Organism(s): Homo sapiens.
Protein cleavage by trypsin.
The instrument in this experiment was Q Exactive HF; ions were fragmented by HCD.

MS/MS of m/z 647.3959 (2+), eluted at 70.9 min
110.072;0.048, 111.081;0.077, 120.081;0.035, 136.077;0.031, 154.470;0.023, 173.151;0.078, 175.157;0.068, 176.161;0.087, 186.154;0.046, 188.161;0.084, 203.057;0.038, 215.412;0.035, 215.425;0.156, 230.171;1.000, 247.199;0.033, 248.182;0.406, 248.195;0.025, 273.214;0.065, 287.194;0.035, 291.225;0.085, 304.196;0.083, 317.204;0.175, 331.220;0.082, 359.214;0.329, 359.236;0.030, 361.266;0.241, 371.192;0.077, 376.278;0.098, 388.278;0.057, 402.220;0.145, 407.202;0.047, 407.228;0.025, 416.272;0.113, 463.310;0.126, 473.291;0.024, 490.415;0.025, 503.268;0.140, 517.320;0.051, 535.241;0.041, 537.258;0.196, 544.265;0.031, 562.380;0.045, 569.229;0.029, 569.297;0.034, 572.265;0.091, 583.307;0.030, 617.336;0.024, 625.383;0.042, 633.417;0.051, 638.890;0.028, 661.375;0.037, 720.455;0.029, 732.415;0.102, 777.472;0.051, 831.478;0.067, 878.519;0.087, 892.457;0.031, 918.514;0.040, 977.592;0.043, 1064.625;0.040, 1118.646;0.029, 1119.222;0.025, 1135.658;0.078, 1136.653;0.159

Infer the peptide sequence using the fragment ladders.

Precursor record: m/z 647.3959 | charge 2+ | neutral mass 1292.777 Da.

y-ion ladder, read starting at the C-terminus, from H2O plus a proton (19.018):
y1 376.278: +357.260 = K(+229.16)
y2 463.310: +87.032 = S
y3 562.380: +99.070 = V
y4 633.417: +71.037 = A
y5 720.455: +87.038 = S
y6 777.472: +57.017 = G
y7 878.519: +101.047 = T
y8 977.592: +99.073 = V
Gap from the last y ion to MH+: 316.19 = S with the terminal +229.16

b-ion ladder, read starting at the N-terminus, from a single proton (1.007):
b1 317.204: +316.197 = S with the terminal +229.16
b2 416.272: +99.068 = V
b3 517.320: +101.048 = T
b5 661.375: +144.055 = tentatively G + S, order unknown
b6 732.415: +71.040 = A
b7 831.478: +99.063 = V
b8 918.514: +87.036 = S
Remainder from the last b ion to MH+ minus water: 357.26 = K(+229.16)

The matched peptide is (tmt)-SVTGSAVSK(tmt), calculated mass 1292.771 Da.

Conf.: almost certain, 99%
Interpreted peaks: 230.171 whole tag, 317.204 b1, 463.310 y2, 416.272 b2, 732.415 b6, 376.278 y1, 878.519 y7, 831.478 b7, 388.278 a2, 777.472 y6, 633.417 y4, 517.320 b3, 562.380 y3, 977.592 y8, 918.514 b8, 661.375 b5, 720.455 y5